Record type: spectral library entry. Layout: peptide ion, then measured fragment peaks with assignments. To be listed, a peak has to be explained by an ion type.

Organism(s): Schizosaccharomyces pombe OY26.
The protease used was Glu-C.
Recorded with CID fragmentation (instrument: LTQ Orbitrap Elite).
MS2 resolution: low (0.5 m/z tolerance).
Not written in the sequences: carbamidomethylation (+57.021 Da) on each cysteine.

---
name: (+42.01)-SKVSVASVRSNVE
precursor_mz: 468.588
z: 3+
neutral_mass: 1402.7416
peaks:
  147.95: 12  # y1
  247.09: 2  # y2
  307.73: 3  # b6++
  395.77: 3  # y7++
  478.87: 7  # b9++
  543.36: 6  # b5
  544.33: 2  # b5 iso1
  570.44: 12  # b11-H2O++
  579.46: 38  # b11++
  587.26: 2  # y5-NH3
  604.38: 4  # y5
  620.11: 52  # b12-H2O++
  628.96: 100  # b12++
  790.43: 2  # y7
Estimated probability: 99%

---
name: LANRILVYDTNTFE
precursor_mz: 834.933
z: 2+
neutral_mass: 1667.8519
peaks:
  295.09: 6  # y2
  455.26: 7  # b4
  568.39: 7  # b5
  681.45: 36  # b6
  682.50: 15  # b6 iso1
  708.41: 5  # y6-H2O
  726.30: 9  # y6
  752.59: 18  # a7 or b13-H2O++
  780.55: 100  # b7
  781.52: 41  # b7 iso1
  871.41: 6  # y7-H2O
  872.41: 9  # y7-NH3
  889.38: 26  # y7
  890.44: 16  # y7 iso1
  943.61: 61  # b8
  944.62: 29  # b8 iso1
  988.49: 14  # y8
  989.51: 9  # y8 iso1
  1058.66: 16  # b9
  1059.68: 13  # b9 iso1
  1159.69: 8  # b10
  1273.68: 7  # b11
  1274.69: 5  # b11 iso1
  1374.83: 11  # b12
  1375.88: 8  # b12 iso1
Estimated probability: 99%

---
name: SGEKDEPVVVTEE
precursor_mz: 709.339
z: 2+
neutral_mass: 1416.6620
peaks:
  259.03: 21  # y2-H2O
  277.21: 6  # y2
  360.27: 7  # y3-H2O
  378.11: 34  # y3
  459.17: 5  # y4-H2O
  471.28: 15  # b9++
  477.24: 25  # y4
  478.24: 5  # y4 iso1
  517.22: 4  # b5
  521.08: 15  # b10++
  558.29: 4  # y5-H2O
  562.37: 36  # b11-H2O++
  571.62: 16  # b11++
  576.26: 14  # y5
  626.97: 21  # b12-H2O++
  628.22: 4  # b6-H2O
  635.93: 9  # b12++
  646.29: 22  # b6
  772.39: 16  # y7
  773.45: 4  # y7 iso1
  824.43: 4  # b8-H2O
  842.38: 55  # b8
  843.41: 12  # b8 iso1
  941.49: 100  # b9
  942.50: 28  # b9 iso1
  1040.54: 98  # b10
  1041.48: 30  # b10 iso1
  1141.53: 18  # b11
  1142.52: 10  # b11 iso1
  1270.75: 3  # b12
Estimated probability: 99%

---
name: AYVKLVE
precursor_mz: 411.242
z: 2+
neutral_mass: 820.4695
peaks:
  136.01: 19  # imm(Y)
  147.98: 10  # y1
  207.08: 44  # a2
  235.08: 31  # b2
  247.11: 2  # y2
  334.19: 4  # b3
  375.70: 4  # y6++
  488.35: 22  # y4
  489.38: 1  # y4 iso1
  575.35: 3  # b5
  587.40: 100  # y5
  588.30: 6  # y5 iso1
  674.46: 30  # b6
  675.44: 2  # b6 iso1
  750.42: 3  # y6
Estimated probability: 99%